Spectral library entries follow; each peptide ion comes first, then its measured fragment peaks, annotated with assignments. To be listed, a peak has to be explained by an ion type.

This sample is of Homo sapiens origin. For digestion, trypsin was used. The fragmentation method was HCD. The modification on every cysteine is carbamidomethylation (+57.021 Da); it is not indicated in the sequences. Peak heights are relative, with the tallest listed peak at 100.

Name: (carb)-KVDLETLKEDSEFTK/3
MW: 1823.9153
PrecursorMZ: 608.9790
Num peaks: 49
129.10 100 y1-H2O
130.09 17 y1-NH3
147.11 22 y1
172.11 3 b1
201.12 11 int. DL-CO
215.10 2 int. VD
229.12 5 int. DL
230.15 6 y2-H2O
242.19 2 int. LK
243.13 5 int. LE
248.16 22 y2
253.17 3 b2-H2O
254.15 4 b2-NH3
271.18 3 b2
326.17 2 int. LET-H2O
328.19 5 int. VDL
344.18 5 int. LET
369.18 26 b3-NH3
377.22 2 y3-H2O
395.23 18 y3
457.23 3 int. VDLE
459.21 3 int. DLET
482.26 10 b4-NH3
483.73 5 y8-NH3^2
492.24 14 y8^2
524.27 5 y4
590.79 2 y10-NH3^2
593.30 5 y5-H2O
599.31 20 y10^2
603.30 72 prec-NH3^3
611.30 36 y5
654.82 7 y11-H2O^2
663.83 10 y11^2
711.36 8 b6-H2O
720.37 24 y12^2
726.33 30 y6
768.88 7 y13-H2O^2
777.88 40 y13^2
818.41 2 y14-H2O^2
825.44 11 b7-NH3
827.41 49 y14^2
837.37 16 y7-H2O
842.46 4 b7
855.37 74 y7
953.53 2 b8-NH3
983.47 41 y8
1096.55 14 y9
1197.60 16 y10
1326.64 5 y11
Est. probability: 0.99